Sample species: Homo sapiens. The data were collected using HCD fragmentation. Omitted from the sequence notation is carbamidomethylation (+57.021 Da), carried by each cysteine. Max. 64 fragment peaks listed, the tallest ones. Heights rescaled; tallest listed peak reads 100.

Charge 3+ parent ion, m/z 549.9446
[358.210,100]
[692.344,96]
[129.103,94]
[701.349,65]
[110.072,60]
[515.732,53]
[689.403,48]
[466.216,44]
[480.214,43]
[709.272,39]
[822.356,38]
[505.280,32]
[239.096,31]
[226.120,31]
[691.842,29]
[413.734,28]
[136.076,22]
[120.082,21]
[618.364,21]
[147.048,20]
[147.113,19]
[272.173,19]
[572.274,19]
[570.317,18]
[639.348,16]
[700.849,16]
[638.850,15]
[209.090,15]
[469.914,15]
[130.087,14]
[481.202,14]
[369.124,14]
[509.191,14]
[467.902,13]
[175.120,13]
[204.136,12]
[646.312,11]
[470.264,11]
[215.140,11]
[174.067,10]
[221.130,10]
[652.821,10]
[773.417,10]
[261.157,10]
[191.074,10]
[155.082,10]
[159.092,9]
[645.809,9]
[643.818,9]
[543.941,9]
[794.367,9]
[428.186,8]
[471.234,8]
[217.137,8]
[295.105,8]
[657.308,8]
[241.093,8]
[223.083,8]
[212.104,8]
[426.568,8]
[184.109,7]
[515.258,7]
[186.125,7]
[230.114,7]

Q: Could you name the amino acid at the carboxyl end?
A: Lysine, symbol K.

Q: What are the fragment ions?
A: {"110.07": "imm H", "120.08": "imm F", "129.10": "y1-H2O", "130.09": "y1-NH3", "147.11": "y1", "155.08": "internal PG", "186.13": "y2-H2O", "204.14": "y2", "212.10": "internal PGG", "261.16": "y3", "358.21": "y4", "413.73": "y8++", "480.21": "b8++", "481.20": "a4", "505.28": "y5", "509.19": "b4", "515.73": "b9++", "543.94": "p-H2O+++", "570.32": "y11++", "572.27": "b10++", "618.36": "y6", "638.85": "y12++", "639.35": "y12++ M+1", "645.81": "b11++", "646.31": "b11++ M+1", "689.40": "y7", "709.27": "b6", "794.37": "a7", "822.36": "b7"}

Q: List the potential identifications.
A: SHM(ox)HAELHALFPGGK
Reliability: confident

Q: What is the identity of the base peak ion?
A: For m/z 358.210, the assignment is y4: the last 4 residues (PGGK), charge 1+.

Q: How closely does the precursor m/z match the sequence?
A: Theoretical m/z 549.9402; mass error +8.0 ppm.

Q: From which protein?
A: E3 ubiquitin-protein ligase CBL-C (CBLC, Q9ULV8), residues 129 to 143.

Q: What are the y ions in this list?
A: y1, y2, y3, y4, y5, y6, y7, y8, y11 and y12.